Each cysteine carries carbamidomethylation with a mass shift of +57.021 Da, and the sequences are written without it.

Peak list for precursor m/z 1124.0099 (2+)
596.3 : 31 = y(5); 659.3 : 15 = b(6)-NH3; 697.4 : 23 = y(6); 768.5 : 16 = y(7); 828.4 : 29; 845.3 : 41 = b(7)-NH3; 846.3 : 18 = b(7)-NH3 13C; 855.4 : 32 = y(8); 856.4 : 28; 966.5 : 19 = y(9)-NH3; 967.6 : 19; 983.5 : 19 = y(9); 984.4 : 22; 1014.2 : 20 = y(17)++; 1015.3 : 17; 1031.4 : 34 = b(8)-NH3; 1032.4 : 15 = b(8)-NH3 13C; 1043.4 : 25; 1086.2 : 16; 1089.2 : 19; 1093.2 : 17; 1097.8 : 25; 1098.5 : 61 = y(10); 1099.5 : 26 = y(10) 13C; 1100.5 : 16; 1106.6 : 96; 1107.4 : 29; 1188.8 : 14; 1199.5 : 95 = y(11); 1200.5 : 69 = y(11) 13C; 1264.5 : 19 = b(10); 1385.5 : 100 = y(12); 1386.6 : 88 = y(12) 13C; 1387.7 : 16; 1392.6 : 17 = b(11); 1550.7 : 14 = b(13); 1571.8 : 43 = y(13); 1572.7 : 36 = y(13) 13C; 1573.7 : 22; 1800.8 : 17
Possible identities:
1. YGNLNNWWTDQSATSFQSK	0.99
Modifications: none; Elemental formula: C100H139N27O33; Theoretical neutral mass: 2246.0029 Da; Error: +1.1 ppm; Intensity explained: 67%; Backbone bonds with an ion: 10 of 18; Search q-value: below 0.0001; Precursor neutral mass: 2246.005 Da; Order taken from the database: Y1-G2, N3-N6, S15-K19

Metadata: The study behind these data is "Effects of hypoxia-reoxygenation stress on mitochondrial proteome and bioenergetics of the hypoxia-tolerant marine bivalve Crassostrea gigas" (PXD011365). The sample is from Magallana gigas. Recorded for this sample: material: gill mitochondria; extract: phosphoprotein-enriched mitochondrial proteins. Digest: trypsin. The fragment scans are low resolution (about ±0.5 m/z).